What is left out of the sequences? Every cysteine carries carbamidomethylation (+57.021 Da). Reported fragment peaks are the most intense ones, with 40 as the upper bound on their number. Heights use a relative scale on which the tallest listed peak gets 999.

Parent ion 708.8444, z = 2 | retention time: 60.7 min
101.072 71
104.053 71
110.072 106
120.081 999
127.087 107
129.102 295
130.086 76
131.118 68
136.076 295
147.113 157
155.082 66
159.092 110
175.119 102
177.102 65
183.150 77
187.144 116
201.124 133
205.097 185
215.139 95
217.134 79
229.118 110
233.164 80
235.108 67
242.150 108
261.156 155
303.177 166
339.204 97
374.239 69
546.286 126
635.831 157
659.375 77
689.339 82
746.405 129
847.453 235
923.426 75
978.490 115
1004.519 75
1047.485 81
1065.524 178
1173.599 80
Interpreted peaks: imm. F 120.081; y1-H2O 129.102; y8 847.453; b2 205.097; y10 1065.524; y1 147.113; y2 261.156; int(SL) 201.124; y7 746.405; y5 546.286; y9 978.490; int(DI) 229.118; y6 659.375; y1-NH3 130.086; imm. M 104.053; y3 374.239; int(FS) 235.108; a2 177.102
Suggested sequence: FGFSMTSLGDINK (confidence 0.99)
Mods: none; Molecular formula: C63H97N15O20S; Calculated monoisotopic mass: 1415.6755 Da; Mass error: -0.9 ppm; Share of listed intensity explained: 59%; Bond coverage: 10 of 12; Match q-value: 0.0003; Source protein: Integrin alpha-PS1 (PSYICH_LOCUS12391, A0A9P0D4U8); Position in protein: 384-396; Organism: Psylliodes chrysocephalus; Measured neutral mass: 1415.674 Da; Residues the ladder does not order: F1-G2, G9-D10

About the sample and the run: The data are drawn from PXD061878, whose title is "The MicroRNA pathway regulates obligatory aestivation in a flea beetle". Sample from Psylliodes chrysocephalus. Digestion of the proteins employed trypsin. Fragment spectra were generated by HCD and measured on Q Exactive.